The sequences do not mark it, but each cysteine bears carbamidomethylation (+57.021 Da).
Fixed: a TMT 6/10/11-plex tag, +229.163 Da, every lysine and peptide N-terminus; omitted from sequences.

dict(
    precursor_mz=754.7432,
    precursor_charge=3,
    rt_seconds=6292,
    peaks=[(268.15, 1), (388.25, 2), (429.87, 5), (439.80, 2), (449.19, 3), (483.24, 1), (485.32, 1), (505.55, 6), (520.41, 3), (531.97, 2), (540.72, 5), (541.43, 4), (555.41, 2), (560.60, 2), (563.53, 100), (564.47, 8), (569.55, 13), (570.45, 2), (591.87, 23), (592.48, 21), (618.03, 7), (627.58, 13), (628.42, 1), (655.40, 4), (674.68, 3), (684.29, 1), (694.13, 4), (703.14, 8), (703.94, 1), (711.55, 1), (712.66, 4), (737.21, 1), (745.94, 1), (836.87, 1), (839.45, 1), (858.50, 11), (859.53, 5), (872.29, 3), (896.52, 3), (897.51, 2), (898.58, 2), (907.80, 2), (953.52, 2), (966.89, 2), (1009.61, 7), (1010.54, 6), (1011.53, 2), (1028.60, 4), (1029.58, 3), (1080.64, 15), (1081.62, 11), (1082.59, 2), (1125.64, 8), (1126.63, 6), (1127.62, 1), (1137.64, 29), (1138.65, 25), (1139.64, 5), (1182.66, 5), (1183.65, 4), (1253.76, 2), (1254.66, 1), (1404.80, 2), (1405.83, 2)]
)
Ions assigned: no ion series assigned
Peptide call: no peptide assigned
Precursor neutral mass: 2261.208 Da

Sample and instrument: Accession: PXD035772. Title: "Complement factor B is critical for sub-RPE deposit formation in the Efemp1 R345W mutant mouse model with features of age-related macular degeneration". Species of origin: Mus musculus. Digestion enzyme: trypsin. Acquisition: CID on Orbitrap Fusion Lumos. Fragment masses are of low resolution, good to about 0.5 m/z.